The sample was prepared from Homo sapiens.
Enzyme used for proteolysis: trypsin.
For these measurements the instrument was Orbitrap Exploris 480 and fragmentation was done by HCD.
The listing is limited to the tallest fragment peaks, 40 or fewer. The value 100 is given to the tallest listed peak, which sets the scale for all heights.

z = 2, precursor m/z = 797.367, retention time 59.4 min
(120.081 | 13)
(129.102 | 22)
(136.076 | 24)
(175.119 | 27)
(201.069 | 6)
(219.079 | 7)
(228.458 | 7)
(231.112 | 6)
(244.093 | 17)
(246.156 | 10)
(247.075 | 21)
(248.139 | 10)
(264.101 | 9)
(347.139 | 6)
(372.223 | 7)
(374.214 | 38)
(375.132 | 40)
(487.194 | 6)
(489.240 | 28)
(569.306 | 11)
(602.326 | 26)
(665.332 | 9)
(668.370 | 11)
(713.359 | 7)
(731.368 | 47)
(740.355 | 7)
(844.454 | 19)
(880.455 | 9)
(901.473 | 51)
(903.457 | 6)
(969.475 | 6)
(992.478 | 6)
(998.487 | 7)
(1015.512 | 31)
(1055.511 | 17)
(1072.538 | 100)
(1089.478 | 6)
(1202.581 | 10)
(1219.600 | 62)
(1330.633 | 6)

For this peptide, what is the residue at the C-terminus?
Arginine [R].

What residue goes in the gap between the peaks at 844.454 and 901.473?
Subtraction gives 57.019, which matches the residue mass of glycine (G) (57.021).

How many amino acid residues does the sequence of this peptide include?
14 residues in total.

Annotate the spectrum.
175.119 y1 +R | 246.156 y2 +A | 374.214 y3 +Q | 489.240 y4 +D | 602.326 y5 +I | 731.368 y6 +E | 844.454 y7 +L | 901.473 y8 +G | 1015.512 y9 +N | 1072.538 y10 +G | 1219.600 y11 +F | 247.075 b2 +MD | 375.132 b3 +Q | 713.359 y6-H2O | 998.487 y9-NH3 | 1055.511 y10-NH3 | 1202.581 y11-NH3 | 1330.633 y12-NH3 | 665.332 y12-H2O²⁺ | 219.079 a2 | 347.139 a3 | 244.093 internal-DQ | 120.081 imm. F

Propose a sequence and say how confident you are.
MDQFGNGLEIDQAR
Confidence in the match: confident, 99%

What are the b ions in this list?
b2 and b3.

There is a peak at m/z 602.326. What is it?
mz=602.326; ion=y5; description=the last 5 residues (IDQAR), charge 1+

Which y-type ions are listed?
y1, y2, y3, y4, y5, y6, y7, y8, y9, y10 and y11.